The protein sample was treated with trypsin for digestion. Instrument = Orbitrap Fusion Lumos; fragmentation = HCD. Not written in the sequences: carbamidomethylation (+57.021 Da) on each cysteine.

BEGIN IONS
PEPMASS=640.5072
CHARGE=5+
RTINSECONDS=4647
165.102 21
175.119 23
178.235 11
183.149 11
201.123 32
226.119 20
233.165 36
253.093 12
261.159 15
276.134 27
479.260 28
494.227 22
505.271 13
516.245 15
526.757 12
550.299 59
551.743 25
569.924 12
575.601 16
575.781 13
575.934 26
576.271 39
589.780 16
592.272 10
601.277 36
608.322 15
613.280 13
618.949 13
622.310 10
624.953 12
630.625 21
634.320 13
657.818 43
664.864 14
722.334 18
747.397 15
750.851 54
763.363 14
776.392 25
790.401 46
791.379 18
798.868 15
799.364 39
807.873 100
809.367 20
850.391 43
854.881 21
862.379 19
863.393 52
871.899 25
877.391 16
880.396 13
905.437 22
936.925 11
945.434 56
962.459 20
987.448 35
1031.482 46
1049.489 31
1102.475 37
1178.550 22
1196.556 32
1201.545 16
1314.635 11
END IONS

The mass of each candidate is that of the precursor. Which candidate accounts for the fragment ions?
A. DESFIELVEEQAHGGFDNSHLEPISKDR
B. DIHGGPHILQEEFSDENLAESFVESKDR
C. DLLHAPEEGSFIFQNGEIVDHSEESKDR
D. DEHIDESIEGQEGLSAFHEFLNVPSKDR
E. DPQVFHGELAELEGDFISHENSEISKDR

Option C: DLLHAPEEGSFIFQNGEIVDHSEESKDR. Count the b and y ions that match: 3 for A, 8 for B, 26 for C, 2 for D and 3 for E.

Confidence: very strong
Marked peaks: 807.873: y(14)++, 550.299: b(5), 945.434: y(16)++, 750.851: y(13)++, 863.393: y(15)-NH3++, 1031.482: b(10)-H2O, 850.391: y(7), 657.818: y(11)++, 799.364: y(14)-NH3++, 1102.475: y(9), 233.165: int FI-CO, 601.277: y(10)++, 987.448: y(8), 201.123: a(2), 1196.556: b(11), 1049.489: b(10), 479.260: b(4), 276.134: int FQ, 871.899: y(15)++, 551.743: y(9)++, 776.392: b(7), 175.119: y(1), 1178.550: b(11)-H2O, 494.227: y(8)++, 905.437: b(8), 630.625: y(16)+++, 962.459: b(9), 722.334: y(12)++, 1201.545: y(10), 589.780: b(11)-H2O++, 516.245: b(10)-H2O++, 261.159: int FI, 798.868: y(14)-H2O++, 763.363: y(6), 505.271: y(4), 634.320: y(5), 253.093: int DH, 1314.635: y(11), 936.925: y(16)-NH3++, 592.272: y(10)-H2O++